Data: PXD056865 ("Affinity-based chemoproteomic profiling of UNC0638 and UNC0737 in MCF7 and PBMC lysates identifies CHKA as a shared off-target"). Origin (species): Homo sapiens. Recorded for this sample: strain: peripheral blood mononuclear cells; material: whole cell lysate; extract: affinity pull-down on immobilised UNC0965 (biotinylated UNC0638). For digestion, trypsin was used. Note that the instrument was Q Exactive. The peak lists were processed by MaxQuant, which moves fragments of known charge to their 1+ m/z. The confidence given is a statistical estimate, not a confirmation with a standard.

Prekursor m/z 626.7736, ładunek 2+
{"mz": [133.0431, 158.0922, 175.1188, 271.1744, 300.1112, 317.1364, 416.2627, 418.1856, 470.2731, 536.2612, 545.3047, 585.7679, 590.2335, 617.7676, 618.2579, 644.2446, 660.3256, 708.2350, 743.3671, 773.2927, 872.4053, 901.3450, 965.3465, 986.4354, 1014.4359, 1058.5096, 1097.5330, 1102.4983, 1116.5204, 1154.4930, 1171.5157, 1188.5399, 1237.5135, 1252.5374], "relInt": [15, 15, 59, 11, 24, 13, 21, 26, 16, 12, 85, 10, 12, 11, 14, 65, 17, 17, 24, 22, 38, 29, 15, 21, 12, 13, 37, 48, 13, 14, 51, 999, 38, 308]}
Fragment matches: y1 +R (175.1188), y3 +QI (416.2627), y4 +E (545.3047), y5 +D (660.3256), b2 +C[+57.0215]R (317.1364), b5 +EM[+15.9949]D (708.2350), b7 +EQ (965.3465), y1-NH3 (158.0922), y2-NH3 (271.1744), y6-CH4SO (743.3671), y7-CH4SO (872.4053), b2-NH3 (300.1112), b5-CH4SO (644.2446), b6-CH4SO (773.2927), b7-CH4SO (901.3450), b8-CH4SO (1014.4359), a1 (133.0431), a3 (418.1856), prec-H2O++ (617.7676), prec-NH3++ (618.2579), prec (1252.5374)
First choice: C[+57.0215]REM[+15.9949]DEQIR
Confidence: 0.99
Modified residues: carbamidomethylation on C1 and oxidation on M4
Chemical formula: C47H81N17O19S2
Theoretical neutral mass: 1251.5336 Da
Error: -0.8 ppm
Order taken from the database: C1-R2, E3-M4